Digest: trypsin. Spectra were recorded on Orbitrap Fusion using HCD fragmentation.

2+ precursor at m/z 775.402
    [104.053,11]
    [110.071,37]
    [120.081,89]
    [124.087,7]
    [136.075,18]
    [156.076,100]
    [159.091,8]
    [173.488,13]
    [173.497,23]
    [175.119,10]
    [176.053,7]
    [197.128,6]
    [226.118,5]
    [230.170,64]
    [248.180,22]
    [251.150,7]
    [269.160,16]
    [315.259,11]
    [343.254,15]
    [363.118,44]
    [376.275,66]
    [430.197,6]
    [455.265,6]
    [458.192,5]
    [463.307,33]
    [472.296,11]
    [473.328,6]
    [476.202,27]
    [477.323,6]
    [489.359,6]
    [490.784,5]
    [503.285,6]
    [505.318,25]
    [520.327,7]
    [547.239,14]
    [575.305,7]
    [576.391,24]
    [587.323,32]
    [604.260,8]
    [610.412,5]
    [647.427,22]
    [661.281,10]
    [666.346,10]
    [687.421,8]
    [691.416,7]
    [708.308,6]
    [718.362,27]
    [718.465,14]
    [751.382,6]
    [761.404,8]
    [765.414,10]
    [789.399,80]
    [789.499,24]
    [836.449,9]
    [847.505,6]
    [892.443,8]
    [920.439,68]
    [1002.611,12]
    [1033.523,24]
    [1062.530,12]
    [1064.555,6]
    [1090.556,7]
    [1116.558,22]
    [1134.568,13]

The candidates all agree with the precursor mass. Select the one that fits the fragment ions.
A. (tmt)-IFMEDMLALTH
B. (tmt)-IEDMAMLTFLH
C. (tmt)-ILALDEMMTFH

Which one? B, (tmt)-IEDMAMLTFLH.

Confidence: 99%
Marked peaks: 156.076 -> y1, 269.160 -> y2, 761.404 -> y6, 343.254 -> b1, 472.296 -> b2, 587.323 -> b3, 718.362 -> b4, 789.399 -> b5, 920.439 -> b6, 1033.523 -> b7, 1134.568 -> b8, 251.150 -> y2-H2O, 1116.558 -> b8-H2O, 315.259 -> a1, 892.443 -> a6, 104.053 -> imm. M, 110.071 -> imm. H, 120.081 -> imm. F, 230.170 -> intact tag